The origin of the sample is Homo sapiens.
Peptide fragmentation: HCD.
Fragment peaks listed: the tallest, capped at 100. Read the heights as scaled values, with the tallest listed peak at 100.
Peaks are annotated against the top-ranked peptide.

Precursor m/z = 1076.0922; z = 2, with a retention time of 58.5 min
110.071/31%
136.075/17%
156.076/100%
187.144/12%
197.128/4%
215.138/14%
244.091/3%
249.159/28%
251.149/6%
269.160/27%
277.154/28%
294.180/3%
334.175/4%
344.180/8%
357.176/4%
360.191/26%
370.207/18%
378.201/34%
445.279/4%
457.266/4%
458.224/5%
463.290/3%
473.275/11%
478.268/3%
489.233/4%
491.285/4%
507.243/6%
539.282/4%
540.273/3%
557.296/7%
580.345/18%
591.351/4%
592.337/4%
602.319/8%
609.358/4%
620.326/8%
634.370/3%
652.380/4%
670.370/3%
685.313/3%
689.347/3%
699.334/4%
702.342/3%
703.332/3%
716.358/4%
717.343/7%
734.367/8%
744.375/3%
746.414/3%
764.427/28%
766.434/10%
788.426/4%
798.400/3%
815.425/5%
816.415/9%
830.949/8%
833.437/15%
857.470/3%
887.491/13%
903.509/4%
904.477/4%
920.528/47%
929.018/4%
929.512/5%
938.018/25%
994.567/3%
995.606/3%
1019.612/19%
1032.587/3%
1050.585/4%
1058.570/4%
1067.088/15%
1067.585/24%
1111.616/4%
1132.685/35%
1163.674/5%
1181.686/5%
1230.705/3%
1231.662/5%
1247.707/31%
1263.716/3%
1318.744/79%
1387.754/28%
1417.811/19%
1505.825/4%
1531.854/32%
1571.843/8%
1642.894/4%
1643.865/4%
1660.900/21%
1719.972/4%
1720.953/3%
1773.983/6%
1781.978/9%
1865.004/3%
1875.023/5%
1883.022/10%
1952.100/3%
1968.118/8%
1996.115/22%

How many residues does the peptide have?
19 residues long.

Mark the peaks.
- 156.076: y1
- 1318.744: y12
- 920.528: y8
- 1132.685: y10
- 378.201: b3
- 1531.854: y14
- 110.071: imm H
- 1247.707: y11
- 277.154: b2
- 764.427: y7
- 249.159: a2
- 1387.754: b12
- 269.160: y2
- 360.191: b3-H2O
- 938.018: y17(2+)
- 1067.585: prec-NH3(2+)
- 1996.115: b18
- 1660.900: y15
- 1417.811: y13
- 370.207: y3
- 580.345: y5
- 136.075: imm Y
- 833.437: b7
- 1067.088: prec-H2O(2+)
- 215.138: internal LT
- 887.491: y16(2+)
- 187.144: internal LT-CO
- 473.275: b4-H2O
- 766.434: y14(2+)
- 1883.022: b17
- 816.415: b7-NH3
- 1781.978: b16
- 1968.118: a18
- 1571.843: b14
- 734.367: b6
- 620.326: b5
- 602.319: b5-H2O
- 344.180: internal TLE
- 830.949: y15(2+)
- 717.343: b6-NH3
- 1773.983: y16
- 251.149: y2-H2O
- 929.512: y17-NH3(2+)
- 1875.023: y17
- 458.224: internal TLEN
- 815.425: b7-H2O
- 1231.662: b11
- 357.176: internal LEN
- 491.285: b4
- 716.358: b6-H2O
- 904.477: b8
- 903.509: y8-NH3
- 1642.894: y15-H2O
- 929.018: y17-H2O(2+)
- 1643.865: y15-NH3
- 197.128: internal LT-H2O
- 457.266: internal LTLE
- 609.358: internal PSPLTL
- 994.567: y18(2+)
- 1865.004: b17-H2O
- 746.414: y7-H2O
- 463.290: a4
- 244.091: internal EN

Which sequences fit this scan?
YLTLENVADLVRPSPLTLH
Conf.: confident, 99%

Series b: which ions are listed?
b2, b3, b4, b5, b6, b7, b8, b11, b12, b14, b16, b17 and b18.

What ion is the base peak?
m/z 156.076: y1, the last residue (H), charge 1+.

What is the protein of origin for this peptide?
Tripeptidyl-peptidase 1 (TPP1, O14773), residues 79 to 97.

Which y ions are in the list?
y1, y2, y3, y5, y7, y8, y10, y11, y12, y13, y14, y15, y16, y17 and y18.